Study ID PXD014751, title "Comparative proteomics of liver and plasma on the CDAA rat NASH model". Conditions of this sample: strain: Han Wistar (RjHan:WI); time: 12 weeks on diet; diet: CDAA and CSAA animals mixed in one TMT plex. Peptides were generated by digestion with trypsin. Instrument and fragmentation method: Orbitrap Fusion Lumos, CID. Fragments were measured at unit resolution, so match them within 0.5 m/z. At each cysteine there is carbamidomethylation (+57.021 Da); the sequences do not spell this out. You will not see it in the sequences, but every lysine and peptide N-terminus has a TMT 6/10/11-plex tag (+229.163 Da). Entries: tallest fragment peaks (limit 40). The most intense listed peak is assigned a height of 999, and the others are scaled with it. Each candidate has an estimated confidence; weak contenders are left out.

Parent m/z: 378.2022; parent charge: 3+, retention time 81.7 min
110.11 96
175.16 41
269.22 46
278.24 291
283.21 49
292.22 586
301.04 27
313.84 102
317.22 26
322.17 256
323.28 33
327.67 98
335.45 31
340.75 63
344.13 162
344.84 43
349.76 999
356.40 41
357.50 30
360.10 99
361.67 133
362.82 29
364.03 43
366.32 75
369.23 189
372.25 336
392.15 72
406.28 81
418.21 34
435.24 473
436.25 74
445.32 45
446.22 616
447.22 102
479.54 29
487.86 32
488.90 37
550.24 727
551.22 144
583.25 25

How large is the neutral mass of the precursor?
It comes to 1131.585 Da, via (m/z − 1.00728) × 3.

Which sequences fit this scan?
1. SEHDIFR - secure, 99%

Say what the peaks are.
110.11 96 imm. H
175.16 41 y1
269.22 46 unassigned
278.24 291 unassigned
283.21 49 unassigned
292.22 586 b3++
301.04 27 unassigned
313.84 102 unassigned
317.22 26 b1
322.17 256 y2
323.28 33 unassigned
327.67 98 unassigned
335.45 31 unassigned
340.75 63 unassigned
344.13 162 y5++
344.84 43 unassigned
349.76 999 b4++
356.40 41 unassigned
357.50 30 unassigned
360.10 99 unassigned
361.67 133 unassigned
362.82 29 unassigned
364.03 43 unassigned
366.32 75 unassigned
369.23 189 unassigned
372.25 336 p-H2O+++
392.15 72 unassigned
406.28 81 b5++
418.21 34 unassigned
435.24 473 y3
436.25 74 y3 isotope
445.32 45 unassigned
446.22 616 b2
447.22 102 b2 isotope
479.54 29 unassigned
487.86 32 unassigned
488.90 37 unassigned
550.24 727 y4
551.22 144 y4 isotope
583.25 25 b3

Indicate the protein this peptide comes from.
Long-chain specific acyl-CoA dehydrogenase, mitochondrial (Acadl, P15650), residues 55 to 61.

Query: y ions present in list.
y1, y2, y3, y4 and y5.